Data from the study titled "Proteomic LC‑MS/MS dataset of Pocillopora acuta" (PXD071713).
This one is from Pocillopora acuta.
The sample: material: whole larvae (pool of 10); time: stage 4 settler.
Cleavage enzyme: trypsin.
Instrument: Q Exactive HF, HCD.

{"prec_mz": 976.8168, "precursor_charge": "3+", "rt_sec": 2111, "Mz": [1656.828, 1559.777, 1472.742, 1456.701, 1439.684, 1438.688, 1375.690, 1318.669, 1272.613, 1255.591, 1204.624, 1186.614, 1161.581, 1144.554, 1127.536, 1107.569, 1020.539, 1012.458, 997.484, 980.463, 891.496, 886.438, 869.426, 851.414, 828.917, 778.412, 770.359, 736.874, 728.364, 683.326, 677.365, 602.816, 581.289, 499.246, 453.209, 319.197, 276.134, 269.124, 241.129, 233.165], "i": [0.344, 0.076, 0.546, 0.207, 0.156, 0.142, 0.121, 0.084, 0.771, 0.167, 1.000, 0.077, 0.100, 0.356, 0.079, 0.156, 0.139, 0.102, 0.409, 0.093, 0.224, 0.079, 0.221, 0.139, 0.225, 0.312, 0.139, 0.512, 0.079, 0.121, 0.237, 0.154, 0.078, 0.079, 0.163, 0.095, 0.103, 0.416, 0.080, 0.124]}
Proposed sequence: FLNNGHSVQFQPSPGNPSELTGGMLTAK
Reliability: secure, 99%
Modifications: none | Molecular formula: C128H198N36O41S | Explained intensity: 95% | Residues whose order the peaks leave open: F1-H6, G22-L25, T26-K28
What each peak is: {"1204.624": "y12", "1272.613": "b11", "1472.742": "y15", "736.874": "y15++", "269.124": "int. PGN", "997.484": "b9", "1144.554": "b10", "1656.828": "y17", "778.412": "y8", "677.365": "y7", "828.917": "y17++", "891.496": "y9", "869.426": "b8", "1456.701": "b13", "1255.591": "b11-NH3", "453.209": "int. PSPGN", "1439.684": "b13-H2O iso1", "1107.569": "y11", "602.816": "y12++", "1438.688": "b13-H2O", "770.359": "b7", "851.414": "b8-H2O", "1020.539": "y10", "233.165": "a2", "683.326": "b6", "1375.690": "y14", "276.134": "int. QF", "319.197": "y3", "980.463": "b9-NH3", "1318.669": "y13", "1127.536": "b10-NH3", "499.246": "b9++", "728.364": "y15-NH3++", "1186.614": "y12-H2O", "1559.777": "y16"}